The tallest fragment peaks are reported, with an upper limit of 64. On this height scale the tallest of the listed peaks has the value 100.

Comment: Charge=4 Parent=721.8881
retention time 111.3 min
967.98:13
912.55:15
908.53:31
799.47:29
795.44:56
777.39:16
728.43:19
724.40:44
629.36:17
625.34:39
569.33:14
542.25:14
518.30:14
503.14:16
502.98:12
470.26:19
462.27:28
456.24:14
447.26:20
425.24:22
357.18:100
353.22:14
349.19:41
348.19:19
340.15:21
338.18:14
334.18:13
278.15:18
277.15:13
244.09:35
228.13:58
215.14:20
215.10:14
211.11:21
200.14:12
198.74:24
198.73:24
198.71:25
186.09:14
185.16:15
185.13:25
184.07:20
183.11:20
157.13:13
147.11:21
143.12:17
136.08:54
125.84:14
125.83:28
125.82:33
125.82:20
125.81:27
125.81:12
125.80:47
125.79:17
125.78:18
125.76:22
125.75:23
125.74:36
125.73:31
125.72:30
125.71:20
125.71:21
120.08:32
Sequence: LNEIVDAANAVISHIDQTALAVYIAMK at M+1 - 0.90
Modifications: none
Elemental formula: C128H211N33O40S
Theoretical neutral mass: 2882.5212 Da
Explained intensity: 42%
Cleavages seen: 12 of 26
Source protein: Tripeptidyl-peptidase 2 (TPP2, P29144)
Measured neutral mass: 2883.523 Da (M+1 peak)
Order not shown by the fragments: L1-N2, D6-A19
What each peak is:
967.98:13 unassigned
912.55:15 unassigned
908.53:31 y_8
799.47:29 unassigned
795.44:56 y_7
777.39:16 unassigned
728.43:19 unassigned
724.40:44 y_6
629.36:17 unassigned
625.34:39 y_5
569.33:14 b_5
542.25:14 unassigned
518.30:14 unassigned
503.14:16 unassigned
502.98:12 unassigned
470.26:19 b_4
462.27:28 y_4
456.24:14 int. NEIV
447.26:20 int. LAVY
425.24:22 unassigned
357.18:100 b_3
353.22:14 unassigned
349.19:41 y_3
348.19:19 int. YIA
340.15:21 b_3-17
338.18:14 int. ISH
334.18:13 int. AVY
278.15:18 y_2
277.15:13 unassigned
244.09:35 unassigned
228.13:58 b_2
215.14:20 unassigned
215.10:14 unassigned
211.11:21 b_2-17
200.14:12 a_2
198.74:24 unassigned
198.73:24 unassigned
198.71:25 unassigned
186.09:14 unassigned
185.16:15 unassigned
185.13:25 unassigned
184.07:20 unassigned
183.11:20 unassigned
157.13:13 unassigned
147.11:21 y_1
143.12:17 unassigned
136.08:54 Y immonium
125.84:14 unassigned
125.83:28 unassigned
125.82:33 unassigned
125.82:20 unassigned
125.81:27 unassigned
125.81:12 unassigned
125.80:47 unassigned
125.79:17 unassigned
125.78:18 unassigned
125.76:22 unassigned
125.75:23 unassigned
125.74:36 unassigned
125.73:31 unassigned
125.72:30 unassigned
125.71:20 unassigned
125.71:21 unassigned
120.08:32 unassigned

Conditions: The sample derives from Homo sapiens. The sample: material: Burkitt lymphoma cells; extract: whole proteome; method: Q Exactive LC-MS/MS. Proteins were cut into peptides with trypsin. Fragmentation was carried out by HCD.